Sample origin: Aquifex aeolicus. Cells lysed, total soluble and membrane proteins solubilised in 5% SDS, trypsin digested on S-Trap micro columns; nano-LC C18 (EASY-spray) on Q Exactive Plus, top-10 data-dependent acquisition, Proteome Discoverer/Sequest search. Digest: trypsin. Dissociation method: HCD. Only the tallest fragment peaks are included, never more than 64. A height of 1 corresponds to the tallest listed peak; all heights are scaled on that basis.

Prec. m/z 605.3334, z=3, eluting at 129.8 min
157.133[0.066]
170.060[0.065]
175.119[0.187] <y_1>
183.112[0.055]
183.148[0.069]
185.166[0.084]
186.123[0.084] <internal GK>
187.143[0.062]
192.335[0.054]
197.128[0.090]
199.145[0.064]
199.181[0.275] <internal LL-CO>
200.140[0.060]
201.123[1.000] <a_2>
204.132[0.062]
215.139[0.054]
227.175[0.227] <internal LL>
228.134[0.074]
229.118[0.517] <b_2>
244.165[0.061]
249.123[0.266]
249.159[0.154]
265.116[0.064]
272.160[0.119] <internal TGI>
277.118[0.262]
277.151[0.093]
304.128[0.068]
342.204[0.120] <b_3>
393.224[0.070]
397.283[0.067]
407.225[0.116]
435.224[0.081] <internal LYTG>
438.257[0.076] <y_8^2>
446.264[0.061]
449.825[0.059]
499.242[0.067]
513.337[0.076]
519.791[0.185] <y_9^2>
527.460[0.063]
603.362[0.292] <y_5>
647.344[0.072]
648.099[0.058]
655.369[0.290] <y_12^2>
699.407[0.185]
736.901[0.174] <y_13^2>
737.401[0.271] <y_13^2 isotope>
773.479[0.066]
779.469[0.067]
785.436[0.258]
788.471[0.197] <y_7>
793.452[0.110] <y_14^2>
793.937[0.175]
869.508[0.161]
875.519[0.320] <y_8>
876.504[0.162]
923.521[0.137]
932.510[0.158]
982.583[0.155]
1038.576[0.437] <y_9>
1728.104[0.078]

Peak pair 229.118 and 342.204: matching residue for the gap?
They sit 113.086 apart, and that matches leucine or isoleucine (L/I) (residue mass 113.084).

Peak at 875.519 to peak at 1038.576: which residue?
The residue matching the gap of 163.057 is tyrosine (Y), residue mass 163.063.

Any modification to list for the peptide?
No, nothing to report.

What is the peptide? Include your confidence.
DLLYTGIYSGKPFALR (very strong)

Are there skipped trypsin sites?
Count: 0.

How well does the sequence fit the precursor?
Taking 605.3331 as the calculated m/z, the error equals +0.5 ppm.

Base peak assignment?
The identity of the m/z 201.123 peak is a_2: the first 2 residues (DL), charge 1+, minus CO.

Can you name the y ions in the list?
y1, y5, y7, y8, y9, y12, y13 and y14.